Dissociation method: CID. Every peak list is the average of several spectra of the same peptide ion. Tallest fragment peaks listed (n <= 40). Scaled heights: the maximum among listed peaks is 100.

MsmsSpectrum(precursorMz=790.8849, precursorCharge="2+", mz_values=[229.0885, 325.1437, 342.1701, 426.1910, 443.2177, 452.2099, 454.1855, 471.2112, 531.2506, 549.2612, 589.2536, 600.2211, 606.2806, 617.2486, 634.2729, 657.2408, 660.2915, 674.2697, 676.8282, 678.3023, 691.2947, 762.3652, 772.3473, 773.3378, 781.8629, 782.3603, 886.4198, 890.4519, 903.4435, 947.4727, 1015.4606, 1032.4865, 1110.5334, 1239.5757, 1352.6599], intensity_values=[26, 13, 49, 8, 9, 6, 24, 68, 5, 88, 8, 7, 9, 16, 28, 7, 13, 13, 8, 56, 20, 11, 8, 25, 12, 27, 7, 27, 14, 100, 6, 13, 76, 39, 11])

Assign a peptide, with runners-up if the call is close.
NNLEYGVIEPSMSK, 0.99

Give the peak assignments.
b2	229.0885
b3-NH3	325.1437
b3	342.1701
a4	443.2177
y4	452.2099
b4-NH3	454.1855
b4	471.2112
y5-H2O	531.2506
y5	549.2612
a5	606.2806
b5-NH3	617.2486
b5	634.2729
y6-H2O	660.2915
b6-NH3	674.2697
y12 2+	676.8282
y6	678.3023
b6	691.2947
b7-H2O	772.3473
b7-NH3	773.3378
precursor-H2O 2+	781.8629
precursor-NH3 2+	782.3603
b8-NH3	886.4198
y8	890.4519
b8	903.4435
y9	947.4727
b9-NH3	1015.4606
b9	1032.4865
y10	1110.5334
y11	1239.5757
y12	1352.6599

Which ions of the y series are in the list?
y4, y5, y6, y8, y9, y10, y11 and y12.